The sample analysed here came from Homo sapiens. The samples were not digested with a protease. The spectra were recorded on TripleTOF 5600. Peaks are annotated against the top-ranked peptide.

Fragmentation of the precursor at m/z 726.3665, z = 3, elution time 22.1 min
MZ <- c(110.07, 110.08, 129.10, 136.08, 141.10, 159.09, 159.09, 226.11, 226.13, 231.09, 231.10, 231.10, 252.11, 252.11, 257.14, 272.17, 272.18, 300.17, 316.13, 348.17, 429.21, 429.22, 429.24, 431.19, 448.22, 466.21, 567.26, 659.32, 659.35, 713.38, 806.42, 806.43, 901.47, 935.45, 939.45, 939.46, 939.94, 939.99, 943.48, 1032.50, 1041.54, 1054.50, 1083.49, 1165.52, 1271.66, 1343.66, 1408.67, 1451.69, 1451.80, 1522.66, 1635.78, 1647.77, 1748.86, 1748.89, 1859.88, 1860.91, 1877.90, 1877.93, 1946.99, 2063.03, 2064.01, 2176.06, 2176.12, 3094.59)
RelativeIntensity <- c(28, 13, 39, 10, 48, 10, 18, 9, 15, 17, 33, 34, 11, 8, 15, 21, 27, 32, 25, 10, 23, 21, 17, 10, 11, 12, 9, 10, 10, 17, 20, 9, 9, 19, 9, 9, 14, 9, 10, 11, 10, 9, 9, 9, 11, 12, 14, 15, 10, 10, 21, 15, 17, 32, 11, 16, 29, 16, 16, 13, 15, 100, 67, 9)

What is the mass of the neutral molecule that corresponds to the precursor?
M = (m/z − 1.00728) × 3 = 2176.078 Da.

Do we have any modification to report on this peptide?
Nope.

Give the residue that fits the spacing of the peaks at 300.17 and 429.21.
Measured gap 129.04 versus residue mass 129.04: a match to glutamate (E).

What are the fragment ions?
231.10: y2; 659.35: y6; 806.42: y7; 943.48: y8; 1408.67: y12; 1522.66: y13; 1635.78: y14; 1748.86: y15; 1877.90: y16; 939.46: y16²⁺; 2064.01: y17; 1032.50: y17²⁺; 300.17: b2; 429.21: b3; 1946.99: b16; 1054.50: y9-H2O; 1859.88: y16-H2O; 1860.91: y16-NH3; 272.18: a2; 429.24: internal GKDK; 448.22: internal FGKD; 110.07: H immonium; 159.09: W immonium

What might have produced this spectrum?
IWELLNHAQEHFGKDKPD
Match probability: 99%

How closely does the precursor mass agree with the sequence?
The expected m/z is 726.3640, making the error +3.5 ppm.